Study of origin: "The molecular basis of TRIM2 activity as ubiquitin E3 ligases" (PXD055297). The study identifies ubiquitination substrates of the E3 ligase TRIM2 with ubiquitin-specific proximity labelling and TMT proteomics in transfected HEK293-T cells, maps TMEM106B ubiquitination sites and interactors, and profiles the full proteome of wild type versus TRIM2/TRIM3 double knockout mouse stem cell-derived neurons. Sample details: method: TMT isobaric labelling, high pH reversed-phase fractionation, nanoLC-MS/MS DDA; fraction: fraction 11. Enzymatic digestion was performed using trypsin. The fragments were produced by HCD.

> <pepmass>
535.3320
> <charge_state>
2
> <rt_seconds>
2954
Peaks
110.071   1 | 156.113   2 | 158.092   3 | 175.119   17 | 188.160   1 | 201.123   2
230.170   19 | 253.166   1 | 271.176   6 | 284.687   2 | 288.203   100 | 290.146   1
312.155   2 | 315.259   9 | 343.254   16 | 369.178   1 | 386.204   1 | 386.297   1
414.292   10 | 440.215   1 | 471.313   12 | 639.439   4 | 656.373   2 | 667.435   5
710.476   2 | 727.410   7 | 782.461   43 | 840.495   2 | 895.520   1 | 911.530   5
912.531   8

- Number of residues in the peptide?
  It has 8 residues.

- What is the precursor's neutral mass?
  Using (m/z − 1.00728) × 2, the mass is 1068.649 Da.

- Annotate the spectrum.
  [(175.119, "y1"), (288.203, "y2"), (656.373, "y6"), (727.410, "y7"), (343.254, "b1"), (414.292, "b2"), (471.313, "b3"), (667.435, "b5"), (782.461, "b6"), (158.092, "y1-17"), (271.176, "y2-17"), (386.204, "y3-17"), (315.259, "a1"), (386.297, "a2"), (639.439, "a5"), (312.155, "int(PVD)"), (369.178, "int(GPVD)"), (230.170, "tag ion")]

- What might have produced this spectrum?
  (+229.16)-IAGPVDIR, 99%

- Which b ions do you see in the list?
  b1, b2, b3, b5 and b6.

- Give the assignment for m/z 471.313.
  The peak at m/z 471.313 comes from b3, that is, the first 3 residues (IAG), charge 1+.

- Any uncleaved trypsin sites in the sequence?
  None were missed.

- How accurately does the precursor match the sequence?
  Computed m/z 535.3320, giving 0.0 ppm error.